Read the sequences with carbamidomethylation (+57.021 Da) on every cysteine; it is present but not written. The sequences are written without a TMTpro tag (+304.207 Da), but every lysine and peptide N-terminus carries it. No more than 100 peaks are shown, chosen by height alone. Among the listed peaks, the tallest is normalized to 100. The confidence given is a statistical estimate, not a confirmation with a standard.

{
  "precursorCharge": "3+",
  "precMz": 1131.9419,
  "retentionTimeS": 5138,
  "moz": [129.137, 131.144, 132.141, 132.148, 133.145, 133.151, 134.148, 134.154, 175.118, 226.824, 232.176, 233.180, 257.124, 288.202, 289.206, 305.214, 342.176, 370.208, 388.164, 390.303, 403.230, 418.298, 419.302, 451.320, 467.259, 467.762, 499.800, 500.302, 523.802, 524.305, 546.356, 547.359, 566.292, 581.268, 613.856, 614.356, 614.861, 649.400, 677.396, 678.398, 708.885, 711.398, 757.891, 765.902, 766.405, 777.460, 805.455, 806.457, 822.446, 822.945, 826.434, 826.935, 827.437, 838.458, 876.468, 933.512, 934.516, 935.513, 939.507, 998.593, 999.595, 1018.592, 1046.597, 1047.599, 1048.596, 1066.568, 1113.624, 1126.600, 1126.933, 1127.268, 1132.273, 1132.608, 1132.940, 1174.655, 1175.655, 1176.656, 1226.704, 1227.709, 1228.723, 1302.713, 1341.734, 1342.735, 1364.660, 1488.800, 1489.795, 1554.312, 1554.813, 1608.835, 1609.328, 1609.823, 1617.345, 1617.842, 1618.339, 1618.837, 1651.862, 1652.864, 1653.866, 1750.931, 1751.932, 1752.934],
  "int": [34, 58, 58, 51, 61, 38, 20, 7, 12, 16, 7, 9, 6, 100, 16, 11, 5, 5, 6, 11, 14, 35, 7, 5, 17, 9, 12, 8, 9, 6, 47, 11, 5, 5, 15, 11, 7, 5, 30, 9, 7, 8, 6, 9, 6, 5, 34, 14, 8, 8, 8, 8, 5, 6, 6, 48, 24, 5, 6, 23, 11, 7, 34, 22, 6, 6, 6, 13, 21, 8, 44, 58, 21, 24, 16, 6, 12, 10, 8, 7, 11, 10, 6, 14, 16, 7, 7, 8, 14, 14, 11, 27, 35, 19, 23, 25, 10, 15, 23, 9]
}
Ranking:
1. LQMQQLQQNNIVYFDLDKYDIR (99%)
Mods: only the fixed ones; Calculated monoisotopic mass: 3392.8048 Da; Precursor error: -0.3 ppm; Intensity explained: 72%; Bonds covered: 19 of 21; Residues the ladder does not order: N9-I11
Marked peaks:
ion	m/z
y(2)	288.202
reporter ion	133.145
reporter ion	132.141
reporter ion	131.144
reporter ion	132.148
b(5)	933.512
b(2)	546.356
reporter ion	133.151
b(1)	418.298
b(4)	805.455
b(6)	1046.597
reporter ion	129.137
b(3)	677.396
y(10) 13C	1652.864
b(5) 13C	934.516
b(7)	1174.655
y(11) 13C	1751.932
y(10)	1651.862
y(5)	998.593
b(6) 13C	1047.599
reporter ion	134.148
y(9) 13C	1489.795
b(7) 13C	1175.655
y(2) 13C	289.206
y(7)^2	613.856
y(11)	1750.931
y(3)	403.230
y(9)	1488.800
b(4) 13C	806.457
y(7)	1226.704
y(5)^2	499.800
y(1)	175.118
y(7)^2 13C	614.356
y(5) 13C	999.595
a(1)	390.303
y(8)	1341.734
b(2) 13C	547.359
tag ion	305.214
y(10) 13C2	1653.866
y(8) 13C	1342.735
y(7) 13C	1227.709
b(3) 13C	678.398
y(11) 13C2	1752.934
y(7) 13C2	1228.723
y(10)^2 13C	826.935
y(5)^2 13C	500.302
y(10)^2	826.434
DKY internal	711.398
b(1) 13C	419.302
reporter ion	134.154
b(8)	1302.713
y(7)^2 13C2	614.861
y(6)	1113.624
b(6) 13C2	1048.596
QQ internal	257.124
QMQ internal	388.164
b(7) 13C2	1176.656
y(10)^2 13C2	827.437
a(3)	649.400
NNI internal	342.176
y(4)	566.292
b(5) 13C2	935.513
a(4)	777.460
QQL internal	370.208

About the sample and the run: The proteins had been digested by trypsin. Instrument of acquisition: Orbitrap Fusion Lumos.